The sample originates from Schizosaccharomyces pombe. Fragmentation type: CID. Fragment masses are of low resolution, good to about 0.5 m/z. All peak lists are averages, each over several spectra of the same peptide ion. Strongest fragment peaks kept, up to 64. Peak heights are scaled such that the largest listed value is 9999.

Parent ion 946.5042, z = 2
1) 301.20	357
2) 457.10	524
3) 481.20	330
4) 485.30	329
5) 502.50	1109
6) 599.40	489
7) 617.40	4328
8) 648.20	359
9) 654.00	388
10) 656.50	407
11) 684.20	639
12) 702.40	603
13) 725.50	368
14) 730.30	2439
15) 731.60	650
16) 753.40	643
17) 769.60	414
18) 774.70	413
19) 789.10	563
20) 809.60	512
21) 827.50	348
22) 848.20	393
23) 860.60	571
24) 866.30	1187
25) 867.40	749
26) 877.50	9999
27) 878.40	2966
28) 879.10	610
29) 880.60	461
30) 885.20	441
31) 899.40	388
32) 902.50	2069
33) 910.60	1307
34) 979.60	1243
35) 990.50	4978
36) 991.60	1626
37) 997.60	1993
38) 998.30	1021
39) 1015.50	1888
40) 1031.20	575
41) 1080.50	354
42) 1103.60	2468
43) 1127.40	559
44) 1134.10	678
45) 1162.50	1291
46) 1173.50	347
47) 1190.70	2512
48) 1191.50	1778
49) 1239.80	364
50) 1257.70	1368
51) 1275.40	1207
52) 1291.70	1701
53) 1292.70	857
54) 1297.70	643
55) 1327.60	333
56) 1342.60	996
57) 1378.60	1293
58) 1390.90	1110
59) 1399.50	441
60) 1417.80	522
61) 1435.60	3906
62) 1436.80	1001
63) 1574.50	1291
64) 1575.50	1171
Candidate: VEDIGSTSLIFIDLANGK (0.99)
PTMs: none
Bonds covered: 10 of 17
Protein: Phosphoribosylformylglycinamidine synthase (ade3, O14228)
Location: 837-854
Species: Schizosaccharomyces pombe
Order not fixed by the main ion series: V1-I4, L14-K18
Assignments: y5 502.50 | y6 617.40 | y7 730.30 | y8 877.50 | y9 990.50 | y10 1103.60 | y11 1190.70 | y12 1291.70 | y13 1378.60 | y14 1435.60 | b4 457.10 | b7 702.40 | b9 902.50 | b10 1015.50 | b11 1162.50 | b12 1275.40 | b13 1390.90 | y3-NH3 301.20 | y5-NH3 485.30 | y6-H2O 599.40 | y11-NH3 1173.50 | y14-H2O 1417.80 | b7-H2O 684.20 | b10-H2O 997.60 | b12-H2O 1257.70 | y8+i 878.40 | y9+i 991.60 | y11+i 1191.50 | y12+i 1292.70